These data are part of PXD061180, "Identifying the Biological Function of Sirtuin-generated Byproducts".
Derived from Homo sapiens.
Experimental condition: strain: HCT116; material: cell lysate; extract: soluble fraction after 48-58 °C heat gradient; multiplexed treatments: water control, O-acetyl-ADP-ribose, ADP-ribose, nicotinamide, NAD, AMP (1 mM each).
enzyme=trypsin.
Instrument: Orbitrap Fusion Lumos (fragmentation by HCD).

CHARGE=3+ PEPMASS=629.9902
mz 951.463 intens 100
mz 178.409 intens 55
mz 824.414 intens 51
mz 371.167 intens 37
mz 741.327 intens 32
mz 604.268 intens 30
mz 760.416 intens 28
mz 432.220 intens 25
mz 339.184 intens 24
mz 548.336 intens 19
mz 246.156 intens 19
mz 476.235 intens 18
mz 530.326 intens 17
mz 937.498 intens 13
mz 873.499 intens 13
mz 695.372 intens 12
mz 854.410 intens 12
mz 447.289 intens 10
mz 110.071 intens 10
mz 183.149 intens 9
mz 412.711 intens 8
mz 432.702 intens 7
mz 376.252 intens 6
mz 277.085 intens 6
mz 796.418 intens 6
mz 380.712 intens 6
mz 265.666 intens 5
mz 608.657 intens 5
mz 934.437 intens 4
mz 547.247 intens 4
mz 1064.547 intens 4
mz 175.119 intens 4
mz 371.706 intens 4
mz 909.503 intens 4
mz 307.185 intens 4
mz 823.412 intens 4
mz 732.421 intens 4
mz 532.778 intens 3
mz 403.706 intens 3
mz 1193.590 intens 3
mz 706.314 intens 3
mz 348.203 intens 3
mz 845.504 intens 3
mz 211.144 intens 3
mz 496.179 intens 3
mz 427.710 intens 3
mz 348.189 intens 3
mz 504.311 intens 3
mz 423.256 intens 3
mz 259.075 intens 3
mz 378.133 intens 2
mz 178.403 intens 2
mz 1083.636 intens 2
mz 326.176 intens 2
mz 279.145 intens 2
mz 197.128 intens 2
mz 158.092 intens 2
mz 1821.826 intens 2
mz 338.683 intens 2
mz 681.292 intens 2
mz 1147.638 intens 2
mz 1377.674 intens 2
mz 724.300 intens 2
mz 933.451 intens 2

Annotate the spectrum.
mz,ion
175.119,y(1)
246.156,y(2)
432.220,y(4)
547.247,y(5)
604.268,y(6)
741.327,y(7)
371.167,y(7)^2+
854.410,y(8)
427.710,y(8)^2+
951.463,y(9)
476.235,y(9)^2+
1064.547,y(10)
532.778,y(10)^2+
1193.590,y(11)
376.252,b(1)
447.289,b(2)
548.336,b(3)
695.372,b(4)
824.414,b(5)
937.498,b(6)
1147.638,b(8)
158.092,y(1)-NH3
724.300,y(7)-NH3
933.451,y(9)-H2O
934.437,y(9)-NH3
1377.674,y(13)-CH4SO
530.326,b(3)-H2O
760.416,b(5)-CH4SO
873.499,b(6)-CH4SO
1083.636,b(8)-CH4SO
796.418,a(5)
909.503,a(6)
608.657,precursor-CH4SO^3+
183.149,internal-IP-CO
211.144,internal-IP
259.075,internal-M(+15.99)E-H2O
277.085,internal-M(+15.99)E
348.203,internal-PIH
378.133,internal-TM(+15.99)E
110.071,H immonium

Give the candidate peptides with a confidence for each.
(+304.21)-AATM(+15.99)EIPIHGN(+0.98)GEAR 0.99

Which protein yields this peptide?
Arfaptin-2 (ARFIP2, P53365), residues 9 to 23.